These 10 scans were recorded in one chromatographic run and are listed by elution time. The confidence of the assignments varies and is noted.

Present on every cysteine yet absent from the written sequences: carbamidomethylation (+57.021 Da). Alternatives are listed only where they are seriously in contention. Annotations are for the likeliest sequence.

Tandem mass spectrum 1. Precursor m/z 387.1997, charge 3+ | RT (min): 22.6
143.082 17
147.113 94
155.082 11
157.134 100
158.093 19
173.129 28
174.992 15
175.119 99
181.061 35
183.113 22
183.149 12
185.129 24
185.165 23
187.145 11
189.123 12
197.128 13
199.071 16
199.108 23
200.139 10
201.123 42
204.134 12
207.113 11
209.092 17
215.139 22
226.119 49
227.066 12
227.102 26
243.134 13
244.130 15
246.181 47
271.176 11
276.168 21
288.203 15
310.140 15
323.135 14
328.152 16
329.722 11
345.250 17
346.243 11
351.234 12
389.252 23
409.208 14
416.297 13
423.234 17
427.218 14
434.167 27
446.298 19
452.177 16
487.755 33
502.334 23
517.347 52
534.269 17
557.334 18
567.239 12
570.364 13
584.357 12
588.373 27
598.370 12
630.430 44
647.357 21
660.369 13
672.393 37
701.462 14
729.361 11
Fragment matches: 147.113 -> y1+ | 173.129 -> y3++ | 215.139 -> y4-NH3++ | 227.066 -> b2-H2O+ | 246.181 -> y2+ | 310.140 -> int. PET-H2O | 328.152 -> int. PET | 345.250 -> y3+ | 427.218 -> int. PETV | 446.298 -> y4+ | 557.334 -> y5-H2O+ | 567.239 -> b5-H2O+ | 672.393 -> y6+
Top hit: EDDKPETVVK
Match confidence: 0.80
Alternative assignments: another sequence or form (prob. 0.20)

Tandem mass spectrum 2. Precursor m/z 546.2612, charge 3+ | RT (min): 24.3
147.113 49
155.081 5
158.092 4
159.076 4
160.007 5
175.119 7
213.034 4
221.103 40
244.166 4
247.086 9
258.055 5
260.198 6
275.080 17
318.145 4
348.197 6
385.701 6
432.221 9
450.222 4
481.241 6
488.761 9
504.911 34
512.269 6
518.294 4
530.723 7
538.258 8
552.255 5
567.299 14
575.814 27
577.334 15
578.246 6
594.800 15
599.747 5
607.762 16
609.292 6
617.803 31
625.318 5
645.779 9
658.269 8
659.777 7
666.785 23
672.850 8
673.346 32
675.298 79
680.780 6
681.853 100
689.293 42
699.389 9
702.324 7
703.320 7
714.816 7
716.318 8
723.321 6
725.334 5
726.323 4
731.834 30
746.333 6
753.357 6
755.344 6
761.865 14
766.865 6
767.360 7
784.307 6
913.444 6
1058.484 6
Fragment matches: 147.113 -> y1+ | 155.081 -> int. PG | 247.086 -> a2+ | 258.055 -> b2-NH3+ | 260.198 -> y2+ | 275.080 -> b2+ | 318.145 -> int. PGY | 488.761 -> y8-H2O++ | 530.723 -> b8++ | 567.299 -> y9-NH3++ | 575.814 -> y9++ | 577.334 -> y5+ | 607.762 -> b10++ | 672.850 -> y11-H2O++ | 673.346 -> y11-NH3++ | 680.780 -> b11-NH3++ | 681.853 -> y11++ | 689.293 -> b11++ | 753.357 -> y12-NH3++ | 761.865 -> y12++
Top hit: NCPDRTCRPGYIK
Match confidence: 0.95
Bond coverage: 7 of 12

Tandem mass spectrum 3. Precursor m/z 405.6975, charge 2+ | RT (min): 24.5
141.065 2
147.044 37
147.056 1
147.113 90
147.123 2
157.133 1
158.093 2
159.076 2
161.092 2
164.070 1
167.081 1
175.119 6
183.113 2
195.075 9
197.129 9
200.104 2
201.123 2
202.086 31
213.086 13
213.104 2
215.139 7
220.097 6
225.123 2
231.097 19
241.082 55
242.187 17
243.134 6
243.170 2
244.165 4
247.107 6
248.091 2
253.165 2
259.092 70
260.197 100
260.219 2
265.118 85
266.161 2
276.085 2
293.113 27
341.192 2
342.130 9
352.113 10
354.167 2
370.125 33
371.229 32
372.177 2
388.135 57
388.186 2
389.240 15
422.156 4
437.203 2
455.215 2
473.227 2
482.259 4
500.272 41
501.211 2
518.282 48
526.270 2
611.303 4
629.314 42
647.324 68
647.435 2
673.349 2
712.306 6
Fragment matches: nothing assigned
Top hit: none found

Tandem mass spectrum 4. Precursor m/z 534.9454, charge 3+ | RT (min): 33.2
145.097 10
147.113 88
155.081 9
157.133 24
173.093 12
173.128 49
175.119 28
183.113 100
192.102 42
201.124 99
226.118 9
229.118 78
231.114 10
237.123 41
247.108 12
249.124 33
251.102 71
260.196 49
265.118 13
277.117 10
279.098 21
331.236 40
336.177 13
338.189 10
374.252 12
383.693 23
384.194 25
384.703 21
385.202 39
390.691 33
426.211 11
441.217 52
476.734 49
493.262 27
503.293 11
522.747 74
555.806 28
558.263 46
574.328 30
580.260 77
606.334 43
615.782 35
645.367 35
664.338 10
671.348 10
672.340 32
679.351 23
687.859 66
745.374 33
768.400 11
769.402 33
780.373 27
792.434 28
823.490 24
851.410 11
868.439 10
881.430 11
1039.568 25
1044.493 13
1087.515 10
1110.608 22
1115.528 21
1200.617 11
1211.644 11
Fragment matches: nothing assigned
Top hit: unknown

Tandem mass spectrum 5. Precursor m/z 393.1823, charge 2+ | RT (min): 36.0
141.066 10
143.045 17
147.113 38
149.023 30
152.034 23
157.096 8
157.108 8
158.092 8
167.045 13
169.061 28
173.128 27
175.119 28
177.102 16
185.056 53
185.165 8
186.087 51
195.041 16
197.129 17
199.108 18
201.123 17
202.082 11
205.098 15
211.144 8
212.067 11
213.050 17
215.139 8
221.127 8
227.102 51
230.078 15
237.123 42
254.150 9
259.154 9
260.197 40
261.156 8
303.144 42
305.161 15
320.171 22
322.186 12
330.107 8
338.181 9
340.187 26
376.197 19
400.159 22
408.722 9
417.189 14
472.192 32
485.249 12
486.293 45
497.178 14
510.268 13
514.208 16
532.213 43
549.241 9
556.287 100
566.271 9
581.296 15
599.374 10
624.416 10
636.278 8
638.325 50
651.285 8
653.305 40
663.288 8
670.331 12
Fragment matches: nothing assigned
Top hit: no peptide assigned

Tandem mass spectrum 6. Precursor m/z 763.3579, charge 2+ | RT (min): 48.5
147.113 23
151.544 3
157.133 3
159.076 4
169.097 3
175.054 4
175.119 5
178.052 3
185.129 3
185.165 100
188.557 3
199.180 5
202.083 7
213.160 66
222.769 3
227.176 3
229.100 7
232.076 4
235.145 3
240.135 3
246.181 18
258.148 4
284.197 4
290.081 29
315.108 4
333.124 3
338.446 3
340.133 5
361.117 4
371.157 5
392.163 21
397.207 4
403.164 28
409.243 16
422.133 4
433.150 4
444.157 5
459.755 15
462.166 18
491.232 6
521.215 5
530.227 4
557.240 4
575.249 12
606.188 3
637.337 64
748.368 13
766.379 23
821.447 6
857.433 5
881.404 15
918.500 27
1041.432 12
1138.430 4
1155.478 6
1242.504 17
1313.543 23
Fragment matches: nothing assigned
Top hit: no confident match

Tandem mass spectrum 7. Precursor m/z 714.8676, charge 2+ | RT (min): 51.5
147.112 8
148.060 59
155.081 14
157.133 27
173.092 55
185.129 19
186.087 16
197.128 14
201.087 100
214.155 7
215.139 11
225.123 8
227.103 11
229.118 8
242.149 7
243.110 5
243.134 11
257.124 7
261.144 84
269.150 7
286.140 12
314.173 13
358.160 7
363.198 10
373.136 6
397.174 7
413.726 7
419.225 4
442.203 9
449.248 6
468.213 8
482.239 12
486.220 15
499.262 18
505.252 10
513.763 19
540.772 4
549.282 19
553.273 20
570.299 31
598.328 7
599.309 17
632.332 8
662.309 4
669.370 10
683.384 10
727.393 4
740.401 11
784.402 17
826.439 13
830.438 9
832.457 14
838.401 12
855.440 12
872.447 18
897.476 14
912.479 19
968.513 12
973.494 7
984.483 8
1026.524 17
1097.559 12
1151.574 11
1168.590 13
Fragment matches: nothing assigned
Top hit: no reliable match

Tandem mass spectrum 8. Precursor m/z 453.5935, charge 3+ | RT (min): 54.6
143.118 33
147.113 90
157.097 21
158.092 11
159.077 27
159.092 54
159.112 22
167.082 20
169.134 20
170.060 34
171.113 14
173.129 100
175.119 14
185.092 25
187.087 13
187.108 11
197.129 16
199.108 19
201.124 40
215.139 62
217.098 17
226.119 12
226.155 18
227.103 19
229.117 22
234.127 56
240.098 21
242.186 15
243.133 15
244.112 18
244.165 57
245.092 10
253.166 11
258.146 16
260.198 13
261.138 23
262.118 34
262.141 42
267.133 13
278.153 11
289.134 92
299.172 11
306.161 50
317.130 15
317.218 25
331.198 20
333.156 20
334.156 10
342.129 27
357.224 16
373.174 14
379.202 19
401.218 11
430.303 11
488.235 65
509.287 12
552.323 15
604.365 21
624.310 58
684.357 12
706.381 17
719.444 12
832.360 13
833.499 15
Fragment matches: 147.113 -> y1+ | 157.097 -> y3-H2O++ | 215.139 -> a2+ | 226.155 -> y2-H2O+ | 243.133 -> b2+ | 244.165 -> y2+ | 331.198 -> y3+ | 719.444 -> y6+
Top hit: IEPSVNFLKSPK
Match confidence: 0.70
Alternative assignments: another sequence or form (prob. 0.30)

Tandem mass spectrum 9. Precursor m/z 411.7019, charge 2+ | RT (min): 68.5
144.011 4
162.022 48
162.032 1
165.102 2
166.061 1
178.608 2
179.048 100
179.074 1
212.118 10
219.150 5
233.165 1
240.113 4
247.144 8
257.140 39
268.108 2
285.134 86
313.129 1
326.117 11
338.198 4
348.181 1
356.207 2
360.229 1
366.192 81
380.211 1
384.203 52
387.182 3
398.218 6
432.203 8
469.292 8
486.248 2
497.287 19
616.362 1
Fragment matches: nothing assigned
Top hit: unassigned

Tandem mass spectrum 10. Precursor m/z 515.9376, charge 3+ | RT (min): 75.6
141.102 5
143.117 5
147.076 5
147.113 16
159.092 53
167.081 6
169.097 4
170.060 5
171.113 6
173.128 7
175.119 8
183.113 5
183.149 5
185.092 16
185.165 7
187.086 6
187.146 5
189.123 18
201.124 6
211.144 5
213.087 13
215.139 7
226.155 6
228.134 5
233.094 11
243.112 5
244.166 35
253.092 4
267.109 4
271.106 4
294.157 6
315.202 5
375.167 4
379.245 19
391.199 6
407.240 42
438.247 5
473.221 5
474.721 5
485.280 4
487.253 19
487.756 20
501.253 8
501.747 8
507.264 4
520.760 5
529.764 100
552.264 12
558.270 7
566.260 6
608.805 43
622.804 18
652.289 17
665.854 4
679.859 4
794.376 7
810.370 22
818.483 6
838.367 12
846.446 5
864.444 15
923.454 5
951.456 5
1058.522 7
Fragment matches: nothing assigned
Top hit: no reliable match

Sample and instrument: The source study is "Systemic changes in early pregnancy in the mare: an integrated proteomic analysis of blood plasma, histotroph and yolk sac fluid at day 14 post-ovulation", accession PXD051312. Sample origin: Equus caballus. Plasma lysed in Na2CO3 with inhibitors, sonicated, urea/thiourea denatured, reduced (DTT), alkylated (iodoacetamide), Lys-C/trypsin digested, lipids precipitated with formic acid, desalted; processed in batches of 12; LC-MS/MS on Orbitrap (Exactive Plus / Exploris 480). Proteolysis: trypsin. The fragmentation method was HCD.